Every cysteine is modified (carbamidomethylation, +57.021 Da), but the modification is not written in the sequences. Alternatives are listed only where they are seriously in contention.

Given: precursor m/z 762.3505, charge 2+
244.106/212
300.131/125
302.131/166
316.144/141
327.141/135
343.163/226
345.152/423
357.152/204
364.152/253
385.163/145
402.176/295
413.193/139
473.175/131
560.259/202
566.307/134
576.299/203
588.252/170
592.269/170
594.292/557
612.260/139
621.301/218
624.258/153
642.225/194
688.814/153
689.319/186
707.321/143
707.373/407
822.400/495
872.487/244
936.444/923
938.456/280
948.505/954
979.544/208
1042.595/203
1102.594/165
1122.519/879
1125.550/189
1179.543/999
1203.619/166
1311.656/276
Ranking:
1) TGWGWNDISCSLK (confidence 99%)
Mods: only the fixed ones; Precursor error: -0.7 ppm; Intensity explained: 52%; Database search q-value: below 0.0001; Order taken from the database: T1-W3, S9-K13
What each peak is:
594.292: y5
707.373: y6
822.400: y7
936.444: y8
1122.519: y9
1179.543: y10
345.152: b3
402.176: b4
588.252: b5
327.141: b3-H2O
560.259: a5
244.106: int(GW)
343.163: int(NDI)
473.175: int(GWND)

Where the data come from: Source species: Mus musculus. Sample details: material: spleen macrophages; health: beta-thalassemia; genotype: Hbbth3/+ (heterozygous beta1/beta2 globin deletion). Digest: trypsin. Instrument = timsTOF Pro 2.